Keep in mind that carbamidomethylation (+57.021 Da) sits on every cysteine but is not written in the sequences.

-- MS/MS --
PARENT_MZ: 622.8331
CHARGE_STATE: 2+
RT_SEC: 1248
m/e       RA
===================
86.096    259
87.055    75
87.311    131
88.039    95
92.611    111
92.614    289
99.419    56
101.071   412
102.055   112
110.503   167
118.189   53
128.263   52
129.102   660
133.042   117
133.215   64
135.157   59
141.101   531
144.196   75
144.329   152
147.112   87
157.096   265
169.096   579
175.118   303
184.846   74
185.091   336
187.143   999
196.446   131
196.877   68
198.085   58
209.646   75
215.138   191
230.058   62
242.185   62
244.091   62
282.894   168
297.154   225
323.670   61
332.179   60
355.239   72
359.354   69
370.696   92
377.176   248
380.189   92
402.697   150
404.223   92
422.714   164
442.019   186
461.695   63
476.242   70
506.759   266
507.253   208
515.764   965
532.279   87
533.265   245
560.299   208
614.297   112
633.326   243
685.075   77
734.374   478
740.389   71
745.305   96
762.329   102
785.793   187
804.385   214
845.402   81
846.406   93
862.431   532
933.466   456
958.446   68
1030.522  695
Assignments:
86.096: imm. L/I
101.071: imm. Q
141.101: internal PA-CO
169.096: internal PA
175.118: y1
187.143: a2
215.138: b2
297.154: internal PAQ
404.223: y3
422.714: y7-H2O++
506.759: y9-H2O++
507.253: y9-NH3++
515.764: y9++
532.279: y4
633.326: y5
734.374: y6
845.402: y7-NH3
862.431: y7
933.466: y8
1030.522: y9
Shortlist:
1. TLPAQTTQTQR: 0.99
Mods: none
Chemical formula: C51H89N17O19
Mass error: -0.3 ppm
Explained intensity: 55%
Precursor neutral mass: 1243.652 Da
Order not shown by the fragments: T1-L2, T9-Q10

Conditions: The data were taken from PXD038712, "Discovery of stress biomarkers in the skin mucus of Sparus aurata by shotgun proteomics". In terms of species, the sample is from Sparus aurata. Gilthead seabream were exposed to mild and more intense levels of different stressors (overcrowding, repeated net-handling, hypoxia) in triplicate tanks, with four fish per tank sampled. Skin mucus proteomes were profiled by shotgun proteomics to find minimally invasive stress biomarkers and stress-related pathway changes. Conditions of this sample: material: skin mucus; treatment: hypoxia. Digestion was done with trypsin. Instrument used: Q Exactive.